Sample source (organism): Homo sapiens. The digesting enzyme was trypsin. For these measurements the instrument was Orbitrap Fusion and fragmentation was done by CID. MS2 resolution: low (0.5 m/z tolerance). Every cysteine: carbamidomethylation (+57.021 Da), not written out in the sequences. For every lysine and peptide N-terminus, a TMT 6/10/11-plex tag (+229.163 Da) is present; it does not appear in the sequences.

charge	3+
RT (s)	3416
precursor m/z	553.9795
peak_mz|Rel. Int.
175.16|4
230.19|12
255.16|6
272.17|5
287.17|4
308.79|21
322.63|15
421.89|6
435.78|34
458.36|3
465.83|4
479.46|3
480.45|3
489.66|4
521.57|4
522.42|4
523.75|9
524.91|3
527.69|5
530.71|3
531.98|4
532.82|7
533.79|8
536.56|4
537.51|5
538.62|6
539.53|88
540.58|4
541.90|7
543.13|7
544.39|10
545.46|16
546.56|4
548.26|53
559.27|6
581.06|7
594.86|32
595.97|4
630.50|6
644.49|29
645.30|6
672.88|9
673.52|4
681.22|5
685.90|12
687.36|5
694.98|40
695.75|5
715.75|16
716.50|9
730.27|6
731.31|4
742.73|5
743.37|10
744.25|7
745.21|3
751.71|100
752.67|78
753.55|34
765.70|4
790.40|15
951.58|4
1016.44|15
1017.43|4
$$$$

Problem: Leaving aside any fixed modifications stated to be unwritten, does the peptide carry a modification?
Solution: Nope.

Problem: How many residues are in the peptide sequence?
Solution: Length: 11 residues.

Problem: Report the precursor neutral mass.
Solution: The value is 1658.917 Da, the product of (m/z − 1.00728) and 3.

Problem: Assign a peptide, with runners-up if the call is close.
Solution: {"GKPESCAVTPR": 0.99}

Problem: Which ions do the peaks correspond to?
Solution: 175.16 [y1], 255.16 [y2-NH3], 287.17 [b1], 322.63 [b2++], 435.78 [b4++], 479.46 [b5++], 548.26 [parent-H2O+++], 559.27 [b6++], 594.86 [b7++], 644.49 [b2 or b8++], 685.90 [b9-H2O++], 687.36 [y10++], 694.98 [b9++], 743.37 [b10++], 790.40 [y7], 1016.44 [y9], 1017.43 [y9 M+1]

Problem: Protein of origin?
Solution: Activating signal cointegrator 1 complex subunit 3 (ASCC3, Q8N3C0), residues 2096 to 2106.